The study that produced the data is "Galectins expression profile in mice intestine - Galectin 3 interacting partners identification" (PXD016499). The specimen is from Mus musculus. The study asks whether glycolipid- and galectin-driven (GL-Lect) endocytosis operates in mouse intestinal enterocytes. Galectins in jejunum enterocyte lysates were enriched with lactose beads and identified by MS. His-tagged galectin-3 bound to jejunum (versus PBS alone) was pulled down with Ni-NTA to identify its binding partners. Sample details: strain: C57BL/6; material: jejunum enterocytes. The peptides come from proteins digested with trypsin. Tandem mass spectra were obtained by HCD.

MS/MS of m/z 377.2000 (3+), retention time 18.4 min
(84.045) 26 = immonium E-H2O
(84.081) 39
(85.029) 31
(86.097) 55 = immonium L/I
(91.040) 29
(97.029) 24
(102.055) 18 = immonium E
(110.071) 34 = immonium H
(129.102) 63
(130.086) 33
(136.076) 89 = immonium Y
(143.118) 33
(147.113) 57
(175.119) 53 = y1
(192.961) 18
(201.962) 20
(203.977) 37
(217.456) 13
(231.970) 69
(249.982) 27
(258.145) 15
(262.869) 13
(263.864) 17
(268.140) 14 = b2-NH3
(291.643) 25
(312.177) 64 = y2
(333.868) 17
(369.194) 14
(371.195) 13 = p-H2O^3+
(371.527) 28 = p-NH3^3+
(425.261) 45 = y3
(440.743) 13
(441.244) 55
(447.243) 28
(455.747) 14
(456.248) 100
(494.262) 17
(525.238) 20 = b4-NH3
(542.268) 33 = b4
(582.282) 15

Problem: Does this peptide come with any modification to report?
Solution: Nope.

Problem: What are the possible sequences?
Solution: QRQEYLHR (99%)